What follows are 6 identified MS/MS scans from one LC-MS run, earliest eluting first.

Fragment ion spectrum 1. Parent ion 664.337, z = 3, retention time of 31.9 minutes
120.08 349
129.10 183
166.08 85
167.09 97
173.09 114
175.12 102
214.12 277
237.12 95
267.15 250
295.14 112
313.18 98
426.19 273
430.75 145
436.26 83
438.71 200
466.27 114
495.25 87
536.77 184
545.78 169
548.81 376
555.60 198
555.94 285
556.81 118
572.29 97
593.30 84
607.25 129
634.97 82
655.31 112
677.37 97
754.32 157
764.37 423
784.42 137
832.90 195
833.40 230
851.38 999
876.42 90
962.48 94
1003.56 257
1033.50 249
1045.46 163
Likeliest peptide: VNLHGGAIALGHPFGC(+57.02)SGAR
Match probability: 90%
Mods: carbamidomethylation on C16
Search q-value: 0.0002
Residues whose order the peaks leave open: V1-N2, G5-L10, G15-A19
Identified fragments: immonium F = 120.08, y(1)+ = 175.12, b(2)+ = 214.12, int GAIA = 313.18, y(8)++ = 426.19, y(17)+++ = 555.60, y(17)+++ isotope = 555.94, y(18)+++ = 593.30, y(6)+ = 607.25, y(7)+ = 754.32, y(16)++ = 764.37, y(17)++ = 832.90, y(17)++ isotope = 833.40, y(8)+ = 851.38, b(11)+ = 1003.56, y(10)+ = 1045.46

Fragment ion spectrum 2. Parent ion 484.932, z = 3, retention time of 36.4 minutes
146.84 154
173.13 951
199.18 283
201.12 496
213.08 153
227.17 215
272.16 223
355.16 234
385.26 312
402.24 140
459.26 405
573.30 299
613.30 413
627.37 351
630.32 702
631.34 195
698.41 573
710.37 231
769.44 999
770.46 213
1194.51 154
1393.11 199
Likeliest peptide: LLEPDAALGNGGLGR
Match probability: 90%
Mods: none
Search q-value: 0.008
Residues whose order the peaks leave open: E3-A7, G12-R15
Identified fragments: a(2)+ = 199.18, b(2)+ = 227.17, int PDAA = 355.16, y(4)+ = 402.24, y(5)+ = 459.26, y(6)+ = 573.30, y(7)-NH3+ = 613.30, y(7)+ = 630.32, b(7)+ = 710.37

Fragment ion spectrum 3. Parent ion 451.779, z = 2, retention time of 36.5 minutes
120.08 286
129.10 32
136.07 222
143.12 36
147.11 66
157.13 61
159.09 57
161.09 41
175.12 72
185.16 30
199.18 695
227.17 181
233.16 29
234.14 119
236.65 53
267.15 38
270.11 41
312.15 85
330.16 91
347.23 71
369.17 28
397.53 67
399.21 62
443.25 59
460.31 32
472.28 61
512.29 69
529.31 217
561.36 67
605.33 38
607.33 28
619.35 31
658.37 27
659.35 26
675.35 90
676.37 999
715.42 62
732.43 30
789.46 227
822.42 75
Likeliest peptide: LLDTLLSK
Match probability: 90%
Mods: none
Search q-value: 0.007
Residues whose order the peaks leave open: none
Identified fragments: y(1)-H2O+ = 129.10, y(1)+ = 147.11, a(2)+ = 199.18, b(2)+ = 227.17, y(2)+ = 234.14, int LDT-H2O = 312.15, int LDT = 330.16, y(3)+ = 347.23, b(4)+ = 443.25, y(4)+ = 460.31, y(5)+ = 561.36, y(6)-H2O+ = 658.37, y(6)-NH3+ = 659.35, y(6)+ = 676.37, y(7)+ = 789.46

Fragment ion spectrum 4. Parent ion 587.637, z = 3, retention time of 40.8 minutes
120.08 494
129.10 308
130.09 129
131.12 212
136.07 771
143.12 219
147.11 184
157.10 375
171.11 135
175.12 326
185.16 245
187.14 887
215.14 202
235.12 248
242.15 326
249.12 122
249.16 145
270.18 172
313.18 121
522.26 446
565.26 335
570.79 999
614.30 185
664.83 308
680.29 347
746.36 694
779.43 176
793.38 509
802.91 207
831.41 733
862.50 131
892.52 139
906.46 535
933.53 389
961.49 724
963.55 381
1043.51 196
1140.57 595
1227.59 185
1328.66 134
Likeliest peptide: VGLYTSPHLIDFNER
Match probability: 99%
Mods: none
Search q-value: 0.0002
Residues whose order the peaks leave open: F12-E14
Identified fragments: immonium F = 120.08, a(2)+ = 129.10, immonium Y = 136.07, int GL-CO = 143.12, b(2)+ = 157.10, int GL = 171.11, y(1)+ = 175.12, int PH = 235.12, b(3)+ = 270.18, y(8)++ = 522.26, y(4)+ = 565.26, y(9)++ = 570.79, y(10)++ = 614.30, y(11)++ = 664.83, y(5)+ = 680.29, y(12)++ = 746.36, y(6)+ = 793.38, y(13)++ = 802.91, y(14)++ = 831.41, y(7)+ = 906.46, y(8)+ = 1043.51, y(9)+ = 1140.57, y(10)+ = 1227.59, y(11)+ = 1328.66

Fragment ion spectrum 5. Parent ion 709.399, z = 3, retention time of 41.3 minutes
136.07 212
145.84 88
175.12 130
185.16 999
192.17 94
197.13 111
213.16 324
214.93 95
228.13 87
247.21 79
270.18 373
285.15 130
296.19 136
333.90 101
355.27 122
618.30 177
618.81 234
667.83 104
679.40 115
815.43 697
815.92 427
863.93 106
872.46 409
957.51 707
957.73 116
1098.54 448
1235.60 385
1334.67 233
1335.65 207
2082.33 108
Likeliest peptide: LVGLNPVVVHGGGPQIDDALR
Match probability: 90%
Mods: none
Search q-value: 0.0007
Residues whose order the peaks leave open: L1-V2, P6-V8, G11-L20
Identified fragments: y(1)+ = 175.12, a(2)+ = 185.16, int PV = 197.13, b(2)+ = 213.16, int LN = 228.13, b(3)+ = 270.18, int GLN = 285.15, int PVV = 296.19, y(12)++ = 618.30, y(12)++ isotope = 618.81, y(13)++ = 667.83, y(16)++ = 815.43, y(17)-NH3++ = 863.93, y(17)++ = 872.46, y(19)++ = 957.51, y(11)+ = 1098.54, y(12)+ = 1235.60, y(13)+ = 1334.67

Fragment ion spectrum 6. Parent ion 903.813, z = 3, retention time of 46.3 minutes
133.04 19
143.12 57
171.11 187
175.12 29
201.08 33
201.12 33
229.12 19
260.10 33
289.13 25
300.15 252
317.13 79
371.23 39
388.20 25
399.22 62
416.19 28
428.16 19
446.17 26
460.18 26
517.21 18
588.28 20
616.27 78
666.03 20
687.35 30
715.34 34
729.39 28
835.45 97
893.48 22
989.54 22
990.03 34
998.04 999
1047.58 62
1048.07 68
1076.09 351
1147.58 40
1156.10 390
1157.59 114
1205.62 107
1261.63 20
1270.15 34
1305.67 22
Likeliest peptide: VAEVC(+57.02)GVPIDLVSTGPDRNETIVLR
Match probability: 90%
Mods: carbamidomethylation on C5
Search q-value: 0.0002
Residues whose order the peaks leave open: P8-D10, L11-V12, S13-L24
Identified fragments: immonium C(cam) = 133.04, a(2)+ = 143.12, b(2)+ = 171.11, y(1)+ = 175.12, int AE = 201.08, int EV-CO = 201.12, int EV = 229.12, int VC(+57.02) = 260.10, b(3)+ = 300.15, int VC(+57.02)G = 317.13, a(4)+ = 371.23, b(4)+ = 399.22, int VC(+57.02)GV = 416.19, int EVC(+57.02)G = 446.17, int AEVC(+57.02) = 460.18, a(6)+ = 588.28, b(6)+ = 616.27, b(7)+ = 715.34, y(13)++ = 729.39, y(15)++ = 835.45, y(18)-NH3++ = 989.54, y(18)-NH3++ isotope = 990.03, y(18)++ = 998.04, y(19)++ = 1047.58, y(20)++ = 1076.09, y(21)-NH3++ = 1147.58, y(21)++ = 1156.10, y(22)++ = 1205.62, y(23)-NH3++ = 1261.63, y(23)++ = 1270.15, y(24)++ = 1305.67

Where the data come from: Digestion: trypsin. Instrument: Orbitrap Exploris 480 (fragmentation by HCD).